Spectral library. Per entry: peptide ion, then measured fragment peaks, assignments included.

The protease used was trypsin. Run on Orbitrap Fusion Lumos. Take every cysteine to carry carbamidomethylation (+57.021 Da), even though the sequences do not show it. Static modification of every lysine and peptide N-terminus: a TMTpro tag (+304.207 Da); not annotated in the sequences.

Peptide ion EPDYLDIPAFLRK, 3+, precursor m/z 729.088
136.075 6 immonium Y
213.087 4 internal PD
226.810 4
226.825 26
229.117 2 internal LD
230.170 2
232.176 8
247.126 2
274.121 2
275.121 3
305.214 11 whole tag
316.165 4 internal PAF
323.224 2
347.201 2
348.156 2
376.150 10 internal PDY
388.286 7
392.181 5 internal DYL
405.202 2
406.261 16 a1+
418.298 2
433.254 4
434.256 80 b1+
451.319 20 y1+
461.240 2
489.234 3 internal PDYL
509.820 7 y6-NH3++
518.334 22 y6++
564.403 2
565.407 2
566.363 4 y7-NH3++
574.373 4
574.876 100 y7++
590.393 5 y2-NH3+
604.259 21 internal PDYLD
607.418 2 y2+
615.347 2
632.386 3 y8++
646.336 30 b3+
677.489 2
688.932 3 y9++
692.462 2
703.478 4 y3-NH3+
716.445 4
723.083 3 p-H2O+++
745.419 3
770.461 22 y10++
809.397 19 b4+
850.547 5 y4-NH3+
858.500 3
867.576 3 y4+
867.972 3 b12++
875.529 7
876.502 75 y12++
878.374 3
922.485 6 b5+
938.612 4 y5+
941.024 4
971.592 4
977.545 5
987.615 5
988.610 25
989.608 26
992.623 5
1012.558 18
1013.060 73
1018.632 17 y6-NH3+
1035.660 56 y6+
1037.509 51 b6+
1103.646 2
1104.641 3
1131.733 2
1148.745 21 y7+
1150.592 11 b7+
1156.173 2
1263.768 16 y8+
1319.698 3
1376.857 8 y9+
1379.781 9
1380.777 9
1494.805 2
1520.839 2
1539.922 7 y10+
1574.846 3
1575.830 2
1590.862 3
1591.859 19
1592.860 23
1595.880 3
1596.850 2
1654.961 2
1720.912 2
1752.004 18 y12+
1793.956 3
1847.955 4
1862.981 7
1864.982 26
1866.978 22
1872.987 7
1893.985 4
Certainty: 0.99

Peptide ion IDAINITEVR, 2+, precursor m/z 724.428
226.817 26
226.833 7
228.134 3
230.170 8
232.176 4
233.181 7
257.160 2 y2-NH3+
274.187 27 y2+
288.202 2
290.183 2
305.214 12 whole tag
311.170 2
358.697 2
359.227 2
366.176 3
368.193 2
369.224 2
388.287 4
390.303 6 a1+
403.230 3 y3+
414.196 2 internal DAIN
418.299 10 b1+
423.197 2
424.288 4
434.257 3
437.250 3
451.320 17
452.282 6
487.253 3 y4-NH3+
504.276 3 y4+
508.341 8
514.309 3
533.325 17 b2+
539.286 3
566.326 5
578.829 4
588.379 3
595.373 3
598.390 12
604.363 15 b3+
609.392 8
617.360 3 y5+
618.318 3
626.390 3
632.318 6
667.373 3
681.852 10
695.369 14
697.455 7
714.377 5 y6-NH3+
717.450 14 b4+
738.392 10
739.440 8
787.931 9
810.541 3
831.488 17 b5+
844.491 3 y7+
860.978 2
861.463 5
870.465 4
879.451 2
915.525 45 y8+
921.457 4
934.518 5
944.573 6 b6+
963.016 2
970.530 4
972.039 3
997.543 4
1005.551 6
1006.053 31
1008.556 16
1013.523 4 y9-NH3+
1030.550 16 y9+
1143.630 4
1156.187 2
1156.644 3 b8-H2O+
1157.368 2
1174.666 6 b8+
1215.675 9
1269.687 21
1286.711 81
1287.708 100
1291.721 32
1314.693 4
1315.694 4
1316.723 10
1319.718 2
1321.724 3
1323.754 2
1362.706 2
1447.793 5
1475.792 3
Certainty: 0.99